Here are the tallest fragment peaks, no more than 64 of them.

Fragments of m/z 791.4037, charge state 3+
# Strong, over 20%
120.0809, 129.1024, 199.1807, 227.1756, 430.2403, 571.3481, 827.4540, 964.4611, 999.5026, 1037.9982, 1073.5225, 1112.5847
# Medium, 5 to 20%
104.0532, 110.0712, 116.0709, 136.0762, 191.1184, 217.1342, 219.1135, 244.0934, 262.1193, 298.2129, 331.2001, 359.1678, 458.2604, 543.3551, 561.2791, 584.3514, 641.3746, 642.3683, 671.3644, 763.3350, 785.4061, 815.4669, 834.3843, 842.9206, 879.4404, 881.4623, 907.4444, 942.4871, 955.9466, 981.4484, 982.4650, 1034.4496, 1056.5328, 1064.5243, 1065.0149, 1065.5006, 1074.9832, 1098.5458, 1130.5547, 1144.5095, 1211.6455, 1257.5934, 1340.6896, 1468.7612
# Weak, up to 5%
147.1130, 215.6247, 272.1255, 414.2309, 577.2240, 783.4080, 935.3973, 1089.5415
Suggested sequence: LIAFNEDTQEVIGDWGPRPSK (99%)
Elemental formula: C106H162N28O34
Theoretical neutral mass: 2371.1808 Da
Cleavages seen: 17 of 20
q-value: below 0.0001
Protein: Thioredoxin family protein (Celly_0898, F0RDI2)
Location: 143-163
Organism: Cellulophaga lytica
Marked peaks: y1 +K = 147.1130, y3 +PS = 331.2001, y5 +PR = 584.3514, y6 +G = 641.3746, y7 +W = 827.4540, y7²⁺ = 414.2309, y8 +D = 942.4871, y9 +G = 999.5026, y10 +I = 1112.5847, y11 +V = 1211.6455, y12 +E = 1340.6896, y13 +Q = 1468.7612, y14²⁺ +T = 785.4061, y15²⁺ +D = 842.9206, y16²⁺ +E = 907.4444, y17²⁺ +N = 964.4611, y18²⁺ +F = 1037.9982, y19²⁺ +A = 1073.5225, b2 +LI = 227.1756, b3 +A = 298.2129, y1-H2O = 129.1024, y17-NH3²⁺ = 955.9466, b10-NH3 = 1144.5095, a2 = 199.1807, int(AF-CO) = 191.1184, int(AF) = 219.1135, int(NE) = 244.0934, int(FN) = 262.1193, F immonium = 120.0809
Likely also present: KVTELPFNGDDFSVAHPALSPDETKLYFASDMPGTR (5+, m/z 791.39): y4 = 430.2403, b4 = 458.2604, y5 = 561.2791, b5 = 571.3481, b7 = 815.4669, y8 = 834.3843, y9 = 981.4484, y11 = 1257.5934

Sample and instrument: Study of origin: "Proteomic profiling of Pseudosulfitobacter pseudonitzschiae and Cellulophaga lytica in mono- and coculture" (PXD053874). Species in the dataset: Cellulophaga lytica and Pseudosulfitobacter pseudonitzschiae. Conditions of this sample: material: cells from agar colonies; medium: RMAR agar (1.2% agar). Enzyme: trypsin. Acquisition: HCD on Orbitrap Exploris 480.